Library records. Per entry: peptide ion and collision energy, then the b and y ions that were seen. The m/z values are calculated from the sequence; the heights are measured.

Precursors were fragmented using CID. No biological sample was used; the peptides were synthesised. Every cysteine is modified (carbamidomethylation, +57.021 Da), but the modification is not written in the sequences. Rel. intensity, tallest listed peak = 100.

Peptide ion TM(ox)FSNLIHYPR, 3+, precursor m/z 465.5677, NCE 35
249.0903 12 b2
272.1717 3 y2
286.6506 8 y4(2+)
343.1927 2 y5(2+)
396.1588 3 b3
435.2350 6 y3
456.7561 2 y7(2+)
480.7340 1 b8(2+)
500.2722 17 y8(2+)
572.2939 15 y4
573.8063 100 y9(2+)
597.2337 1 b5
647.3240 13 y10(2+)
685.3780 2 y5
710.3178 6 b6

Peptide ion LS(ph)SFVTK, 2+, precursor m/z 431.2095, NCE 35
147.1128 14 y1
247.6523 1 y4(2+)
248.1605 46 y2
281.0897 35 b2
291.1683 1 y5(2+)
347.2289 21 y3
368.1217 3 b3
374.6675 2 y6(2+)
494.2973 17 y4
515.1901 6 b4
581.3293 100 y5
614.2585 5 b5
715.3062 3 b6
748.3277 62 y6

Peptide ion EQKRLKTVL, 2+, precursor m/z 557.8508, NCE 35
231.1703 3 y2
258.1085 3 b2
332.2180 2 y3
392.2454 8 b6(2+)
429.3002 2 y7(2+)
442.7693 3 b7(2+)
460.3130 8 y4
492.3035 100 b8(2+)
493.3295 29 y8(2+)
542.3045 2 b4
573.3970 2 y5
729.4981 6 y6
783.4835 19 b6
857.5931 4 y7
884.5312 3 b7

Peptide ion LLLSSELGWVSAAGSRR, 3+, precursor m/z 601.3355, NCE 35
227.1754 7 b2
340.2595 2 b3
427.2915 1 b4
514.3235 1 b5
523.7781 3 y10(2+)
580.3202 4 y11(2+)
644.8415 4 y12(2+)
688.3575 9 y13(2+)
731.8735 31 y14(2+)
788.4155 100 y15(2+)
844.9576 4 y16(2+)

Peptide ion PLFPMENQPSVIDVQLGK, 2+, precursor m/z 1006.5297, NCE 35
317.2183 3 y3
358.2125 7 b3
445.2769 4 y4
455.2653 2 b4
544.3453 11 y5
586.3058 2 b5
659.3723 11 y6
715.3484 7 b6
772.4564 12 y7
779.4007 1 y14(2+)
827.9271 100 y15(2+)
829.3913 15 b7
871.5247 5 y8
901.4613 63 y16(2+)
957.4499 18 b8
958.5568 16 y9
1054.5027 3 b9
1055.6095 60 y10
1183.6681 5 y11
1240.6030 4 b11
1297.7111 14 y12
1353.6871 5 b12
1426.7537 7 y13
1468.7141 8 b13
1557.7941 1 y14
1567.7825 4 b14
1654.8469 24 y15
1695.8411 3 b15
1808.9252 1 b16

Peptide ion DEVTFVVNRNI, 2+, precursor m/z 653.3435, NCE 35
245.0768 4 b2
246.1448 9 y2
344.1452 4 b3
402.2459 4 y3
431.2507 1 y7(2+)
445.1929 6 b4
481.7745 6 y8(2+)
516.2889 18 y4
530.7747 100 b9(2+)
531.3087 18 y9(2+)
587.7962 78 b10(2+)
592.2613 6 b5
595.8300 18 y10(2+)
615.3573 25 y5
691.3297 18 b6
714.4257 12 y6
790.3981 9 b7
861.4941 6 y7
904.4411 6 b8
962.5418 10 y8
1060.5422 43 b9
1061.6102 16 y9
1174.5851 7 b10

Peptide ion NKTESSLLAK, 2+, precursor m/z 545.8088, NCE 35
218.1499 4 y2
243.1452 15 b2
331.2340 3 y3
344.1928 8 b3
374.2160 5 y7(2+)
473.2354 5 b4
488.7873 16 y9(2+)
531.3501 2 y5
618.3821 11 y6
747.4247 31 y7
760.3835 2 b7
848.4724 100 y8
873.4677 5 b8
944.5048 7 b9

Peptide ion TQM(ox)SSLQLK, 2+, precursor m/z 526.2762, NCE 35
230.1135 35 b2
260.1969 7 y2
377.1489 5 b3
388.2554 6 y3
411.7231 3 y7(2+)
464.1810 3 b4
475.7524 9 y8(2+)
501.3395 6 y4
588.3715 9 y5
664.2971 2 b6
675.4036 32 y6
792.3557 5 b7
822.4390 100 y7
905.4397 7 b8

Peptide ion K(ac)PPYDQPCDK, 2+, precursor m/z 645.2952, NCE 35
262.1397 1 y2
268.1656 14 b2
365.2183 3 b3
386.1872 14 b6(2+)
422.1704 2 y3
511.7160 62 y8(2+)
519.2231 25 y4
528.2817 8 b4
560.2424 76 y9(2+)
762.3087 15 y6
771.3672 18 b6
868.4199 1 b7
925.3720 7 y7
1022.4247 100 y8
1028.4506 2 b8
1119.4775 11 y9
1143.4775 6 b9

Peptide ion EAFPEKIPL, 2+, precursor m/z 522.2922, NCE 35
201.0870 10 b2
229.1547 100 y2
300.1918 2 y5(2+)
342.2387 4 y3
348.1554 19 b3
348.7182 46 y6(2+)
408.2185 1 b7(2+)
422.2524 28 y7(2+)
456.7449 9 b8(2+)
457.7709 3 y8(2+)
470.3337 5 y4
599.3763 2 y5
696.4291 63 y6
702.3457 3 b6
815.4298 78 b7
843.4974 5 y7

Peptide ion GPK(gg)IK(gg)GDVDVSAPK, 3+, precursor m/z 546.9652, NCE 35
244.1656 22 y2
315.2027 7 y3
358.2029 6 y7(2+)
376.7243 58 b5(2+)
397.2194 36 b3
402.2347 26 y4
405.2350 10 b6(2+)
415.7163 2 y8(2+)
444.2271 2 y9(2+)
462.7485 40 b7(2+)
501.3031 38 y5
510.3035 61 b4
512.2827 53 b8(2+)
565.2960 84 y10(2+)
569.7962 14 b9(2+)
616.3301 100 y6
619.3304 10 b10(2+)
621.8381 29 y11(2+)
662.8464 7 b11(2+)
698.3650 25 b12(2+)
715.3985 55 y7
742.9070 18 y12(2+)
746.8914 3 b13(2+)
752.4413 14 b5
791.4334 3 y13(2+)
809.4628 3 b6
830.4254 20 y8
887.4469 74 y9
924.4897 4 b7
1023.5582 1 b8

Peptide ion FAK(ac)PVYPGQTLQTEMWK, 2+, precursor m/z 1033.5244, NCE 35
333.1921 2 y2
389.2183 42 b3
464.2326 2 y3
486.2711 1 b4
585.3395 9 b5
593.2752 1 y4
659.8267 1 y11(2+)
694.3229 4 y5
741.3583 6 y12(2+)
748.4028 47 b6
822.3815 3 y6
839.4189 45 y14(2+)
845.4556 4 b7
902.4771 2 b8
924.4717 48 y15(2+)
935.4655 3 y7
960.4717 4 b16(2+)
1131.5834 2 b10
1164.5718 2 y9
1221.5933 3 y10
1244.6674 2 b11
1318.6460 100 y11
1372.7260 2 b12
1473.7737 2 b13
1481.7094 24 y12
1580.7777 2 y13
1602.8163 2 b14
1677.8304 68 y14
1733.8567 1 b15
1919.9360 2 b16

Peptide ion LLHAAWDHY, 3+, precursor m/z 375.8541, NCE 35
182.0812 12 y1
182.6208 4 b3(2+)
217.5871 3 y3(2+)
218.1394 3 b4(2+)
227.1754 7 b2
253.6579 17 b5(2+)
310.6268 9 y4(2+)
319.1401 11 y2
346.1454 23 y5(2+)
364.2343 11 b3
404.2110 2 b7(2+)
434.1670 14 y3
435.2714 9 b4
450.1934 34 y7(2+)
472.7405 26 b8(2+)
506.3085 100 b5
620.2463 31 y4
691.2834 4 y5
692.3879 2 b6
762.3206 7 y6